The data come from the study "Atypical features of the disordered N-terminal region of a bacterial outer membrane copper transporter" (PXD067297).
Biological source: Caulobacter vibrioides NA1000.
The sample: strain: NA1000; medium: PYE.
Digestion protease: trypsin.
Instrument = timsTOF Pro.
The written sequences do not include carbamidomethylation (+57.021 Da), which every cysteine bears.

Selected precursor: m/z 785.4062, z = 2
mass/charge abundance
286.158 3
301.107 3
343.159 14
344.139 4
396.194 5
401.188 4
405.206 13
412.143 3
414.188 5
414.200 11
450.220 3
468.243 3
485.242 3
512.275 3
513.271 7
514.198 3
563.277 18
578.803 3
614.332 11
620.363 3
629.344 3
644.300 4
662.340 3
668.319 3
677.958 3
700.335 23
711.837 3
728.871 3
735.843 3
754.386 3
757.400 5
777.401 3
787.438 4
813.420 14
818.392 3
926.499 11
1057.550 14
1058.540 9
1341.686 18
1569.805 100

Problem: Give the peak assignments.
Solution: 1569.805 precursor, 700.335 y(8), 563.277 y(7), 1341.686 y(14), 343.159 b(3), 1057.550 y(11), 813.420 y(9), 405.206 y(5), 926.499 y(10), 614.332 y(13)^2, 414.200 b(4), 513.271 b(5), 757.400 b(7), 396.194 b(4)-18, 644.300 b(6), 578.803 y(12)^2, 662.340 y(14)-18^2, 728.871 y(15)^2

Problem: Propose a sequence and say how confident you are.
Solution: IDNAVMLLHGTGGSGK, secure

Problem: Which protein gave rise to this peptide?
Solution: Homoserine O-acetyltransferase (CCNA_03309, A0A0H3CCS8), residues 69 to 84.